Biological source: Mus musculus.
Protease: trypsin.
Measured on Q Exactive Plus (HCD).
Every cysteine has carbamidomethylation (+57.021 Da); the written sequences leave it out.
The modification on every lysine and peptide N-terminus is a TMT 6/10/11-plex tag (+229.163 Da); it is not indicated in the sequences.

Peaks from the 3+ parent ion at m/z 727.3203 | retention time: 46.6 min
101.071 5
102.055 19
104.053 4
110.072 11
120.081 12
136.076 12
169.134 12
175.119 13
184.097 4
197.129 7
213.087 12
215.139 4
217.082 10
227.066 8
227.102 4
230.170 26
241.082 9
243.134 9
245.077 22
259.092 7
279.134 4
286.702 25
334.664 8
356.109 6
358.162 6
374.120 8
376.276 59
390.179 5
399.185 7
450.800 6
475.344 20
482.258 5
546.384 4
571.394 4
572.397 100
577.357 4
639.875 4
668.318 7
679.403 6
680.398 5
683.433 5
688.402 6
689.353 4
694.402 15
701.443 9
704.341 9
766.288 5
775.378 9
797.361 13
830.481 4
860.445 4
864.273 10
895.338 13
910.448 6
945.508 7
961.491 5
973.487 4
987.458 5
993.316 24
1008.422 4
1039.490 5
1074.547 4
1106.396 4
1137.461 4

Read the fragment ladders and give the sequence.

The precursor ion at m/z 727.3203 carries charge 3+, so its neutral mass is 2178.939 Da.

Beginning at water plus a proton (19.018), read the y ions from the C-terminus:
y1 376.276: +357.258 = K(+229.16)
y2 475.344: +99.068 = V
y3 572.397: +97.053 = P
y4 701.443: +129.046 = E
y5 830.481: +129.038 = E
y6 945.508: +115.027 = D
y7 1074.547: +129.039 = E
End of the y ladder to MH+: 1105.40 = a gap, not read here

Stepping through the b ions from the N-terminus, beginning from a proton (1.007):
b? 864.273: +863.266 = a gap, not read here
b? 993.316: +129.043 = E
b? 1106.396: +113.080 = L/I

These singly charged ions give only part of the sequence: <863.266>ELEDEEPVK. L stands for leucine or isoleucine, which have the same mass.

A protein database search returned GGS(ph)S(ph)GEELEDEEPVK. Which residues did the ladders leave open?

The gap of 863.266 is (tmt)-GGS(ph)S(ph)GE, calculated 863.267.
The peptide's calculated mass is 2178.938 Da.

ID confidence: firm
Fragment assignments: 376.276: y1, 475.344: y2, 572.397: y3, 286.702: y3^2, 701.443: y4, 830.481: y5, 945.508: y6, 1074.547: y7, 864.273: b6, 993.316: b7, 1106.396: b8, 683.433: y4-H2O, 895.338: b7-H3PO4, 1008.422: b8-H3PO4, 1137.461: b9-H3PO4, 169.134: internal PV-CO, 197.129: internal PV, 215.139: internal EL-CO, 217.082: internal ED-CO, 227.066: internal ED-H2O, 227.102: internal EP, 241.082: internal EE-H2O, 243.134: internal EL, 245.077: internal ED, 259.092: internal EE, 356.109: internal EDE-H2O, 358.162: internal LED, 374.120: internal EDE, 102.055: imm. E, 230.170: intact tag